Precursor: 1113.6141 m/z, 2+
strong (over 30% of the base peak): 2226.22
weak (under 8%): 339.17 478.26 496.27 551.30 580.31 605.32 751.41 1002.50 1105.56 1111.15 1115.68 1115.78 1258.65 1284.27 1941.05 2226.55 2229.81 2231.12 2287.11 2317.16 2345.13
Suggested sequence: VSVAGHSLGSLILFDILSNQR
Probability: 0.60
Alternative assignments: nothing close
Observed mass: 2225.214 Da
Annotation: 1941.05 y18; 551.30 b6; 751.41 b8; 2226.22 parent

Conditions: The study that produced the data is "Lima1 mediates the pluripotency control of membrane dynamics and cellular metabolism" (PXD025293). The sample analysed here came from Mus musculus. The study examines the role of Lima1 in mouse embryos and pluripotent stem cells, including its control by the naive pluripotency circuit and its function in membrane blebbing and mitochondrial energetics. This proteomics dataset identifies potential Lima1 interactors by proximity-dependent biotinylation followed by enrichment of biotinylated peptides. Conditions of this sample: treatment: proximity-dependent biotinylation of Lima1 interactors; extract: anti-biotin antibody enrichment of biotinylated peptides. The peptides come from proteins digested with trypsin. Data acquired on timsTOF Pro. Peaks come from MaxQuant's processed lists, in which most multiply charged fragments are given as 1+.